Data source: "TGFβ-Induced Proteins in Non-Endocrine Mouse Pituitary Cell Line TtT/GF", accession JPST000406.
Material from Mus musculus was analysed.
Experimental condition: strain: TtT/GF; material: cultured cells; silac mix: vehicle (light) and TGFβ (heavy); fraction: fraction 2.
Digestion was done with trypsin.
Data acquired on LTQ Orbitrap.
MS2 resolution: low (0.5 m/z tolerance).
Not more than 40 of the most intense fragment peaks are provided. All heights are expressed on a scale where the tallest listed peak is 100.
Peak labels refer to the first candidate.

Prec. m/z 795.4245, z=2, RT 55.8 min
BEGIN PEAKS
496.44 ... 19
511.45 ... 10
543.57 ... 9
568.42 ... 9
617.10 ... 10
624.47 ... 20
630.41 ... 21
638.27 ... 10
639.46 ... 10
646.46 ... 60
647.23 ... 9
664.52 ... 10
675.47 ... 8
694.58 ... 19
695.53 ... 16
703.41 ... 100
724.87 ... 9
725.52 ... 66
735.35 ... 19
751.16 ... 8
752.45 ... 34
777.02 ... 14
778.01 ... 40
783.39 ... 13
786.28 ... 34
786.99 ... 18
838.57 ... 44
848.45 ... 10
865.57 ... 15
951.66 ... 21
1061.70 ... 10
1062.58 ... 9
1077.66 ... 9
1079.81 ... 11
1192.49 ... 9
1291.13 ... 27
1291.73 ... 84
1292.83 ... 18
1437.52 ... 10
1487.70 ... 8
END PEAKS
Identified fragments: 496.44 -> y4; 624.47 -> y5 +Q; 725.52 -> y6 +T; 838.57 -> y7 +L; 951.66 -> y8 +L; 1079.81 -> y9 +Q; 1291.73 -> y11 +PD; 646.46 -> y11(2+); 703.41 -> y12(2+) +N; 511.45 -> b5; 639.46 -> b6 +Q; 752.45 -> b7 +L; 865.57 -> b8 +L; 1061.70 -> y9-H2O; 694.58 -> y12-H2O(2+); 1077.66 -> b10-NH3; 786.28 -> precursor-H2O(2+); 1292.83 -> y11 iso1
Ranking:
#1 IANPDQLLTQDVEK[Label:13C(6)]	confident
Modifications: a heavy SILAC label on K14; Precursor error: -3.7 ppm; Backbone bonds with an ion: 8 of 13; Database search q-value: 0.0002; Protein: ATP-binding cassette sub-family D member 3 (Abcd3, P55096); Organism: Mus musculus; Neutral mass: 1588.834 Da; Order not fixed by the main ion series: I1-A2, P4-D5, D11-K14